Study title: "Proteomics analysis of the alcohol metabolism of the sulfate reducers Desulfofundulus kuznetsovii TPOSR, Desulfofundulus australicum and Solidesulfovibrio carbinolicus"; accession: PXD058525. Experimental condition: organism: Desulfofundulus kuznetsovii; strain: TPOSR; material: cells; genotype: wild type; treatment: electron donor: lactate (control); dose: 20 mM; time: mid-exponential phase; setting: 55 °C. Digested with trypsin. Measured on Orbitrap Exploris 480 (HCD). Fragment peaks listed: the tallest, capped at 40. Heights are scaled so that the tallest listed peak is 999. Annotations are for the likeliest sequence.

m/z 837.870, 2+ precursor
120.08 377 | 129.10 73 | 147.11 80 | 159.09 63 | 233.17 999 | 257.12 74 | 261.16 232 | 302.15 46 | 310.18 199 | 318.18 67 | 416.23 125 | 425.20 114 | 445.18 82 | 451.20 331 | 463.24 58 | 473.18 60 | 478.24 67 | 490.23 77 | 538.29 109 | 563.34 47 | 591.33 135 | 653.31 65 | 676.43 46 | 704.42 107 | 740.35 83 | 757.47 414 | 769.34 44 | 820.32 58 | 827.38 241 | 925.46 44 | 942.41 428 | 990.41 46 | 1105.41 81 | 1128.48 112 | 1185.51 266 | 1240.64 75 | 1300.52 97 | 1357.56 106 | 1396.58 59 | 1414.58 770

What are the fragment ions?
y1 147.11
y2 310.18
y3 425.20
y4 538.29
y5 653.31
y6 740.35
y7 827.38
y8 942.41
y9 1128.48
y10 1185.51
y12 1357.56
y13 1414.58
b2 261.16
b3 318.18
b5 490.23
y1-H2O 129.10
y13-H2O 1396.58
a2 233.17
Imm-F 120.08
Imm-W 159.09

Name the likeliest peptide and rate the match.
1. FIGGDGWDSSDLDYK: 0.99

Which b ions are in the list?
b2, b3 and b5.

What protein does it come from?
Amino acid/amide ABC transporter substrate-binding protein, HAAT family (SAMN02745219_00937, A0A1M6DJ32, Desulfofundulus thermosubterraneus), residues 262 to 276.

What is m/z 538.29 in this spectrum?
m/z 538.29 represents y4, namely the last 4 residues (LDYK), charge 1+.